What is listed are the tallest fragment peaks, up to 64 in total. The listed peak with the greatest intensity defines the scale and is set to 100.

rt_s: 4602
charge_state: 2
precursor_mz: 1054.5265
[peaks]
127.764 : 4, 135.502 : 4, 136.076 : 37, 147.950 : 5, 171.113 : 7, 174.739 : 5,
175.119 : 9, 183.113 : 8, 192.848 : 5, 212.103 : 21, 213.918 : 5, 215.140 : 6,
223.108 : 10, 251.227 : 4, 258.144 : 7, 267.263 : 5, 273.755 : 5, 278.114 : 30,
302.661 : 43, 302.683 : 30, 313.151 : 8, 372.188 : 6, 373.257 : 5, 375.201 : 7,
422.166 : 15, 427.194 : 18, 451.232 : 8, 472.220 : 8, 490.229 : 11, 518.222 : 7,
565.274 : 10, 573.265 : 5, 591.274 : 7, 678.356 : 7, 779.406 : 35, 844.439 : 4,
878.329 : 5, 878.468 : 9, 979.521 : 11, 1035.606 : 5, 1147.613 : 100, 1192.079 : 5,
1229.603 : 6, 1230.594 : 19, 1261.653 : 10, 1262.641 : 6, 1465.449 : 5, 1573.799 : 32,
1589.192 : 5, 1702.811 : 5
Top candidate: IGSYNPNTNPATVTLNFER, probability 0.99
Modifications: none | Elemental formula: C92H142N26O31 | Calculated mass: 2107.0334 Da | Neutral mass: 2107.038 Da | Order not shown by the fragments: I1-G2, Y4-N5, P6-T8, P10-A11, F17-E18
Peak annotations: 175.119 -> y1 | 451.232 -> y3 | 565.274 -> y4 | 678.356 -> y5 | 779.406 -> y6 | 878.468 -> y7 | 979.521 -> y8 | 1147.613 -> y10 | 1261.653 -> y11 | 1573.799 -> y14 | 171.113 -> b2 | 258.144 -> b3 | 518.222 -> b5-NH3 | 212.103 -> int. NP | 215.140 -> int. TL | 278.114 -> int. YN | 313.151 -> int. PNT | 375.201 -> int. LNF | 422.166 -> int. GSYN | 427.194 -> int. NPNT | 136.076 -> immonium Y

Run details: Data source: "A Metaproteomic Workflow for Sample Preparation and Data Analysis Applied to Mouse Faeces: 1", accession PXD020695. Sample conditions: organism: mouse gut metagenome; material: faeces. enzyme=trypsin. Instrument: Q Exactive HF; fragmentation: HCD.